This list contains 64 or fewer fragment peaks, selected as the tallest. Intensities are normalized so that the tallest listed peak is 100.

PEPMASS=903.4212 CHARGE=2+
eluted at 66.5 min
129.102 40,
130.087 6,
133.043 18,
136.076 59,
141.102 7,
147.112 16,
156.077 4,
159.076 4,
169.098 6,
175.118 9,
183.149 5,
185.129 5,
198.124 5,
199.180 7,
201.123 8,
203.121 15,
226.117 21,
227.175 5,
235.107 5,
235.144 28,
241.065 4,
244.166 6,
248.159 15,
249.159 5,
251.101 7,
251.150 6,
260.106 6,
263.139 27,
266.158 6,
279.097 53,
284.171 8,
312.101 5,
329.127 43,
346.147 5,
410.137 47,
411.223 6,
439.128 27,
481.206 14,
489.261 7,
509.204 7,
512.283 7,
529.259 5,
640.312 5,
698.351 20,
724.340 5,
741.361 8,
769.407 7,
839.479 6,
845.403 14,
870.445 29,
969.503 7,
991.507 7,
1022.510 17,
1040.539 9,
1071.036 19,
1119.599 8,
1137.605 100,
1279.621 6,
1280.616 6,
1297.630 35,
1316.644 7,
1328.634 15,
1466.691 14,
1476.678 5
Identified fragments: 147.11 [y1 +K], 284.17 [y2 +H], 512.28 [y4 +DL], 698.35 [y5 +W], 769.41 [y6 +A], 870.45 [y7 +T], 969.50 [y8 +V], 1040.54 [y9 +A], 1137.61 [y10 +P], 1297.63 [y11 +C[Carbamidomethyl]], 279.10 [b2 +YD], 410.14 [b3 +M], 509.20 [b4 +V], 129.10 [y1-18], 130.09 [y1-17], 266.16 [y2-18], 1119.60 [y10-18], 1279.62 [y11-18], 1280.62 [y11-17], 640.31 [y11-18(2+)], 251.10 [a2], 481.21 [a4], 141.10 [PA-28 internal], 169.10 [PA internal], 201.12 [VT internal], 251.15 [LH internal], 260.11 [VC[Carbamidomethyl] internal], 329.13 [C[Carbamidomethyl]PA internal], 133.04 [imm. C(cam)], 136.08 [imm. Y]
Putative peptide: YDMVC[Carbamidomethyl]PAVTAWDLHK
Conf.: very strong
Not ruled out: n/a
Elemental formula: C81H120N20O23S2; Error: +0.1 ppm; Share of listed intensity explained: 63%; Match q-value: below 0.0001; Protein's organism: Dreissena polymorpha; Precursor neutral mass: 1804.828 Da

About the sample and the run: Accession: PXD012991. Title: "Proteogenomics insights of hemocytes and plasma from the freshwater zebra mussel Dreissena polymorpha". The sample under study is from Dreissena polymorpha. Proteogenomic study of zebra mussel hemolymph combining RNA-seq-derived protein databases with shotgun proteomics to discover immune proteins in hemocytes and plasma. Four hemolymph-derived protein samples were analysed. For digestion, trypsin was used. Acquisition instrument: Q Exactive.